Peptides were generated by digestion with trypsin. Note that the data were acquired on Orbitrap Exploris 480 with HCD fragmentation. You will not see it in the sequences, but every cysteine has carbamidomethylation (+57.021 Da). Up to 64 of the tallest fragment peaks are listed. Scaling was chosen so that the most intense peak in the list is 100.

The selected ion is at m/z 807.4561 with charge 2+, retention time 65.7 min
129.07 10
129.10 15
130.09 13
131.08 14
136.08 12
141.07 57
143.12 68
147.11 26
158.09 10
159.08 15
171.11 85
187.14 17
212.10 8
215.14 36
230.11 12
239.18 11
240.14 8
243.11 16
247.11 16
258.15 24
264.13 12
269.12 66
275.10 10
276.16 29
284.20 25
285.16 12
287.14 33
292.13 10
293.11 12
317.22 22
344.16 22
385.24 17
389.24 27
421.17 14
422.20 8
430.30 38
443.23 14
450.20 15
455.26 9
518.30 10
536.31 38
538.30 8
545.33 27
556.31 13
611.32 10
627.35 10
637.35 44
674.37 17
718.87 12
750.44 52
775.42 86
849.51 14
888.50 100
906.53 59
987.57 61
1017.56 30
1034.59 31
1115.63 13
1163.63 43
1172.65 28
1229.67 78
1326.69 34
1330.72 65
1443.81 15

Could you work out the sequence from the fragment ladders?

Neutral precursor mass: 1612.898 Da, from m/z 807.4561 at charge 2+.

y ions: C-terminus first, starting mass water plus a proton (19.018):
y1 147.11: +128.09 = K
y3 317.22: +170.11 = a mass that would fit A + V, or G + L/I
y4 430.30: +113.08 = L/I
y5 545.33: +115.03 = D
y6 674.37: +129.04 = E
y7 775.42: +101.05 = T
y8 888.50: +113.08 = L/I
y9 987.57: +99.07 = V
y10 1115.63: +128.06 = Q
y11 1172.65: +57.02 = G
y12 1229.67: +57.02 = G
y13 1330.72: +101.05 = T
y14 1443.81: +113.09 = L/I
From the last y ion up to MH+: 170.09 = a mass that would fit A + V, or G + L/I

b ladder as read from the N-terminus, with a proton (1.007) as the base:
b2 171.11: +170.10 = a mass that would fit A + V, or G + L/I
b3 284.20: +113.09 = L/I
b4 385.24: +101.04 = T
b 627.35: +242.11 = a mass that would fit E + L/I, or N + Q

Reading, N- to C-terminus: [170.10]LTGGQVLTEDL[170.11]K (unresolved stretches are given as masses). Any L could be I.

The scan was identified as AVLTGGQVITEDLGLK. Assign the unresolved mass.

170.10: AV, 170.106 by calculation
170.11: GL, 170.106 by calculation
Calculated mass 1612.904 Da; observed 1612.898 Da.

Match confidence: 99%
Peak identities: 129.10 = y_1-H2O, 130.09 = y_1-NH3, 131.08 = internal TG-CO, 141.07 = internal TG-H2O, 143.12 = a_2, 147.11 = y_1, 159.08 = internal TG, 171.11 = b_2, 187.14 = internal LT-CO, 215.14 = internal LT, 243.11 = internal GGQ, 284.20 = b_3, 285.16 = internal GQV, 317.22 = y_3, 344.16 = internal TGGQ, 385.24 = b_4, 430.30 = y_4, 545.33 = y_5, 627.35 = b_7, 674.37 = y_6, 775.42 = y_7, 888.50 = y_8, 987.57 = y_9, 1115.63 = y_10, 1172.65 = y_11, 1229.67 = y_12, 1330.72 = y_13, 1443.81 = y_14